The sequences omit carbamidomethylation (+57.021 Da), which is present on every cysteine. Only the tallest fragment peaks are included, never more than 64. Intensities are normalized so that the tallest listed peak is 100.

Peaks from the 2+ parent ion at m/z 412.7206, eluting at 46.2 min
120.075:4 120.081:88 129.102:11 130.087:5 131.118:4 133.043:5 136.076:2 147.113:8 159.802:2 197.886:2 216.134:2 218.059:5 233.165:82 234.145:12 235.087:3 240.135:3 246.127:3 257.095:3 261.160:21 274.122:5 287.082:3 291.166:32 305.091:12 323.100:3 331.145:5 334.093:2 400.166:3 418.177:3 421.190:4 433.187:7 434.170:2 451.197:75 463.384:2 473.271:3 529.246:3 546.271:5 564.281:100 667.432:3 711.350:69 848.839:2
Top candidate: LFICGSK, firm
Modified residues: only the fixed ones; Chemical formula: C37H61N9O10S; Theoretical neutral mass: 823.4262 Da; Backbone bonds with an ion: 6 of 6; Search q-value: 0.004; Neutral mass: 823.427 Da; Termini: one end was not made by the enzyme
Peak assignments: 120.08: Imm-F | 129.10: y1-H2O | 130.09: y1-NH3 | 133.04: Imm-C(cam) | 147.11: y1 | 216.13: y2-H2O | 218.06: internal-CG | 233.17: a2 | 234.15: y2 | 246.13: internal-IC-CO | 261.16: b2 | 274.12: internal-IC | 287.08: internal-CGS-H2O | 291.17: y3 | 305.09: internal-CGS | 331.15: internal-ICG | 418.18: internal-ICGS | 421.19: internal-FIC | 433.19: y4-H2O | 434.17: y4-NH3 | 451.20: y4 | 546.27: y5-H2O | 564.28: y5 | 711.35: y6

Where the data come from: The proteins were cleaved with trypsin. Spectra from Orbitrap Exploris 480, fragmentation method HCD.